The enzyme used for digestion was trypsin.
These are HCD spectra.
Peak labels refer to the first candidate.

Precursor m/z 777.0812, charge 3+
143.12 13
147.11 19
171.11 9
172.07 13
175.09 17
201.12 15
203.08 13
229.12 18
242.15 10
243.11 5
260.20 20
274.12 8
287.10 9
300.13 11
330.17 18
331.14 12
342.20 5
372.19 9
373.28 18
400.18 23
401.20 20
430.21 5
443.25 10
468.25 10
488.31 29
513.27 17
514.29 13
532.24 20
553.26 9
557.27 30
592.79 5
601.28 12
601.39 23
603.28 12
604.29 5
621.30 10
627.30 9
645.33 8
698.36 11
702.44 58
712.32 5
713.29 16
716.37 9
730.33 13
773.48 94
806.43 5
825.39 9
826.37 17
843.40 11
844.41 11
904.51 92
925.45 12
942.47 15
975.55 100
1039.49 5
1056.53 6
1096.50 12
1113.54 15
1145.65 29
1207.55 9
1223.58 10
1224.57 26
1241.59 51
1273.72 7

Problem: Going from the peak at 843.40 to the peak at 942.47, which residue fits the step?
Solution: The peaks are 99.07 apart, matching valine (V) with residue mass 99.07.

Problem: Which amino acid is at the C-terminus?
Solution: That is lysine (K).

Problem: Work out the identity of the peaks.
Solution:
147.11,y_1 +K
260.20,y_2 +I
373.28,y_3 +I
488.31,y_4 +D
601.39,y_5 +L
702.44,y_6 +T
773.48,y_7 +A
904.51,y_8 +M
975.55,y_9 +A
1145.65,y_11 +GL
1273.72,y_13 +GA
229.12,b_2 +LD
400.18,b_4 +GN
513.27,b_5 +I
843.40,b_8 +GC[Carbamidomethyl]L
942.47,b_9 +V
1113.54,b_11 +NG
1241.59,b_13 +AG
553.26,b_6-NH3
713.29,b_7-NH3
825.39,b_8-H2O
826.37,b_8-NH3
925.45,b_9-NH3
1039.49,b_10-NH3
1096.50,b_11-NH3
1223.58,b_13-H2O
1224.57,b_13-NH3
201.12,a_2
372.19,a_4
143.12,internal-IG-CO
171.11,internal-IG
172.07,internal-GN
175.09,internal-AM-CO
203.08,internal-AM
242.15,internal-AGL
243.11,internal-NGA
274.12,internal-C[Carbamidomethyl]L
287.10,internal-DGN
300.13,internal-NGAG
330.17,internal-TLD
331.14,internal-IGC[Carbamidomethyl]
342.20,internal-LDI
401.20,internal-ATLD
430.21,internal-GC[Carbamidomethyl]LV
443.25,internal-TLDI
844.41,b_8 13C

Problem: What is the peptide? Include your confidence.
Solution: LDGNIGC[Carbamidomethyl]LVNGAGLAMATLDIIK [almost certain, 99%]